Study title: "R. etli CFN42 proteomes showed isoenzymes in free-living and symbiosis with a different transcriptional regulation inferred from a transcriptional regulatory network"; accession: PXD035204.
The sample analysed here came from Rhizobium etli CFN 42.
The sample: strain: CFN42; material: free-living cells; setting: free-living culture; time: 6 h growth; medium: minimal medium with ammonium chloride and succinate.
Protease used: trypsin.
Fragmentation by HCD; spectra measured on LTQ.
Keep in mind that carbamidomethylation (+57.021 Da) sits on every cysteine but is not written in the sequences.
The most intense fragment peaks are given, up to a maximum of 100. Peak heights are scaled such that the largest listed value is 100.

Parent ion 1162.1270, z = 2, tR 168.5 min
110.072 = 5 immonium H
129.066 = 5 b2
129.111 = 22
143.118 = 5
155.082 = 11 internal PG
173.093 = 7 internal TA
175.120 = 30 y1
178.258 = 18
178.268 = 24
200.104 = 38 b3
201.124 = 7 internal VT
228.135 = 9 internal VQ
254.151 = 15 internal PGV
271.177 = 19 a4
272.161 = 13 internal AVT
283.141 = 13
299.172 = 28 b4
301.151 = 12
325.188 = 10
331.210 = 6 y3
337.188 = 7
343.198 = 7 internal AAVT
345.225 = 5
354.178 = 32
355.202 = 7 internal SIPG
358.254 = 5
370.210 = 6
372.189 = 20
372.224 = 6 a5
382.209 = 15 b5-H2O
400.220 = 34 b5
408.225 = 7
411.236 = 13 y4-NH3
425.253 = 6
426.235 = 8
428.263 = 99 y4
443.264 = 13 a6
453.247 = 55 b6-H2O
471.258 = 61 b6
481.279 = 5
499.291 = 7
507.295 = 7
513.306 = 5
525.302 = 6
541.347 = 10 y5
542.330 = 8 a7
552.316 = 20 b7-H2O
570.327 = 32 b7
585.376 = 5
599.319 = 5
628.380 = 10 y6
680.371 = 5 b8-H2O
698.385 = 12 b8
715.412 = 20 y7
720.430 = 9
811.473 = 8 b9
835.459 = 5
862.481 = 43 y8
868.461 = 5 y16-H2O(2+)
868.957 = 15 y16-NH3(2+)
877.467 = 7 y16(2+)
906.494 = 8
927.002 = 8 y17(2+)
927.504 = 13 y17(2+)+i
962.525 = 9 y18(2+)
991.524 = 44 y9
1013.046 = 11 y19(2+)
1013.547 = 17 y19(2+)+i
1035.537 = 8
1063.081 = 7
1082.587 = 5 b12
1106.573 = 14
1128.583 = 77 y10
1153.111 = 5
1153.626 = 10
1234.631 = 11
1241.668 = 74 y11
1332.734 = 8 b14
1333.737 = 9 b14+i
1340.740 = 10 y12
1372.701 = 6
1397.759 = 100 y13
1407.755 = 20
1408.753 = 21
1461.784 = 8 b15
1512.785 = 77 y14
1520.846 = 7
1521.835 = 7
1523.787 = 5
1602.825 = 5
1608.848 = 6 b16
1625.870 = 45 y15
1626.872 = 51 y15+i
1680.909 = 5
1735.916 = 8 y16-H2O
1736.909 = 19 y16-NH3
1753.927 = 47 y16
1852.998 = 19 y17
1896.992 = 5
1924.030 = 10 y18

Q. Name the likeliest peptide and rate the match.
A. GAAVTAVQIDGVLHEFSSIPGVR
ID confidence: 99%

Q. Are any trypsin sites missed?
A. Missed cleavages: none.